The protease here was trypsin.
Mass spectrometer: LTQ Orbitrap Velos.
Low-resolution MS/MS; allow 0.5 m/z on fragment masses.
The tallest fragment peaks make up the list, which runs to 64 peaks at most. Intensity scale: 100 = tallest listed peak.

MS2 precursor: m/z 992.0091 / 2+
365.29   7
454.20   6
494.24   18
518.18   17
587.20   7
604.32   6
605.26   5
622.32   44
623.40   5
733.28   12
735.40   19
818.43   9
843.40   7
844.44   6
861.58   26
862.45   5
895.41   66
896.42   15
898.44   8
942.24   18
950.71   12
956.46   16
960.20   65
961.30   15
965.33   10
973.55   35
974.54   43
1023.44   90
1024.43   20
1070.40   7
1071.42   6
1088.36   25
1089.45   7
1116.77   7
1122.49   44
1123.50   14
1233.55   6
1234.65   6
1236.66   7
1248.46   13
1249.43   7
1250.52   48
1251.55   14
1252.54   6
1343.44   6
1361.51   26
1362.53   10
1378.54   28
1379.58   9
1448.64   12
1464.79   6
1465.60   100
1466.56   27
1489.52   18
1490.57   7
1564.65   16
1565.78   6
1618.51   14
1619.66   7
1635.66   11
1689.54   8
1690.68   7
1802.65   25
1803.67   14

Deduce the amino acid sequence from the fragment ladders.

From precursor m/z 992.0091 and charge 2+, the neutral mass comes to 1982.004 Da.

The y series goes from the C-terminus, and its starting value is water plus a proton (19.018):
y? 365.29: +346.27 = a gap, perhaps C(+57.02) + W
y? 494.24: +128.95 = E
y? 622.32: +128.08 = K/Q
y? 735.40: +113.08 = L/I
y? 895.41: +160.01 = C(+57.02)
y? 1023.44: +128.03 = K/Q
y? 1122.49: +99.05 = V
y? 1250.52: +128.03 = K/Q
y? 1378.54: +128.02 = K/Q
y? 1465.60: +87.06 = S
y? 1564.65: +99.05 = V
y? 1635.66: +71.01 = A
What is left from the last y ion to MH+: 347.35 = an unresolved gap

The b ions, taken from the N-terminus, build up from a proton (1.007):
b? 518.18: +517.17 = an unresolved gap
b? 733.28: +215.10 = a gap, perhaps K/Q + S, or N + T
b? 960.20: +226.92 = a gap, perhaps A + R, or K/Q + V, or L/I + N
b? 1088.36: +128.16 = K/Q
b? 1248.46: +160.10 = C(+57.02)
b? 1361.51: +113.05 = L/I
b? 1489.52: +128.01 = K/Q
b? 1618.51: +128.99 = E
b? 1689.54: +71.03 = A
b? 1802.65: +113.11 = L/I
End of the b ladder to MH+ - H2O: 162.35 = an unresolved gap

The steps fix {347.35}AVS(K/Q)(K/Q)V(K/Q)C[+57.0215]L(K/Q)EAL{162.35}, where a mass stands for residues that they leave open. Mass does not tell L from I, so L stands for either.

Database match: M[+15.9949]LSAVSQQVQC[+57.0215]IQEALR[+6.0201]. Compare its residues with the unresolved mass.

347.35: M[+15.9949]LS, 347.151 by calculation
162.35: R[+6.0201], 162.121 by calculation
The whole peptide comes to 1982.002 Da, against 1982.004 measured.

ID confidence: 99%
Assigned peaks: y3+ +ALR[+6.0201] (365.29) | y4+ +E (494.24) | y5+ +Q (622.32) | y6+ +I (735.40) | y7+ +C[+57.0215] (895.41) | y8+ +Q (1023.44) | y9+ +V (1122.49) | y10+ +Q (1250.52) | y11+ +Q (1378.54) | y12+ +S (1465.60) | y13+ +V (1564.65) | y14+ +A (1635.66) | y14++ (818.43) | b5+ (518.18) | b7+ +SQ (733.28) | b9+ +QV (960.20) | b10+ +Q (1088.36) | b11+ +C[+57.0215] (1248.46) | b12+ +I (1361.51) | b13+ +Q (1489.52) | b14+ +E (1618.51) | b15+ +A (1689.54) | b16+ +L (1802.65) | y5-H2O+ (604.32) | y10-NH3+ (1233.55) | y12-NH3+ (1448.64) | b6-H2O+ (587.20) | b8-H2O+ (843.40) | b9-H2O+ (942.24) | b10-H2O+ (1070.40) | b12-H2O+ (1343.44) | y5+ isotope (623.40) | y7+ isotope (896.42) | b9+ isotope (961.30) | y8+ isotope (1024.43) | b10+ isotope (1089.45) | y9+ isotope (1123.50) | y10-NH3+ isotope (1234.65) | b11+ isotope (1249.43) | y10+ isotope (1251.55) | b12+ isotope (1362.53) | y11+ isotope (1379.58) | y12+ isotope (1466.56) | b13+ isotope (1490.57) | y13+ isotope (1565.78) | b14+ isotope (1619.66) | b15+ isotope (1690.68) | b16+ isotope (1803.67)